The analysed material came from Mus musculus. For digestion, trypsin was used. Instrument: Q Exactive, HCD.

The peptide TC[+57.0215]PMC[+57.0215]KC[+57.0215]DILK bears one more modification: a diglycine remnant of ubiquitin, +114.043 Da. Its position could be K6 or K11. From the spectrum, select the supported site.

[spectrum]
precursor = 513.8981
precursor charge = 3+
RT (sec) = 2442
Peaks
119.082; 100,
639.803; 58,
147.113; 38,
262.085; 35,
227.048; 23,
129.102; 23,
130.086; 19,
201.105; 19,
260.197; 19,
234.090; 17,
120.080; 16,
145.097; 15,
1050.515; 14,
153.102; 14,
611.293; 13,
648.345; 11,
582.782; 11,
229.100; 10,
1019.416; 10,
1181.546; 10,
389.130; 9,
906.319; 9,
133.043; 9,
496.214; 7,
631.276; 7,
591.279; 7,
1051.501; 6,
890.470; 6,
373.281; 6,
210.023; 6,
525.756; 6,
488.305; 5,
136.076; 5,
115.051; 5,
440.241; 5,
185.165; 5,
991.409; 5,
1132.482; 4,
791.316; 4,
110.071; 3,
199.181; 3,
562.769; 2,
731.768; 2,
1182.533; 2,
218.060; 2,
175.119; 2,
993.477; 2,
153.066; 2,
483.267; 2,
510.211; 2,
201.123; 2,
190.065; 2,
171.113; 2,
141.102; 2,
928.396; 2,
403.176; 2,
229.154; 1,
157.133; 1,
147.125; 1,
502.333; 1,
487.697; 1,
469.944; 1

The site is K6, that is, TC[+57.0215]PMC[+57.0215]K[+114.0429]C[+57.0215]DILK. There is a fit between y1 at 147.113, y2 at 260.197 and y3 at 373.281 and K6, and none between y1 at 147.113, y2 at 260.197 and y3 at 373.281 and K11.

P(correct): 99%
Fragment annotation: 129.10 y1-H2O, 130.09 y1-NH3, 133.04 imm(C(cam)), 147.11 y1, 234.09 a2, 260.20 y2, 262.09 b2, 373.28 y3, 389.13 int(C[+57.0215]PM), 488.31 y4, 525.76 y7^2, 591.28 y8^2, 639.80 y9^2, 890.47 y6, 906.32 int(PMC[+57.0215]K[+114.0429]C[+57.0215]D), 1050.52 y7, 1181.55 y8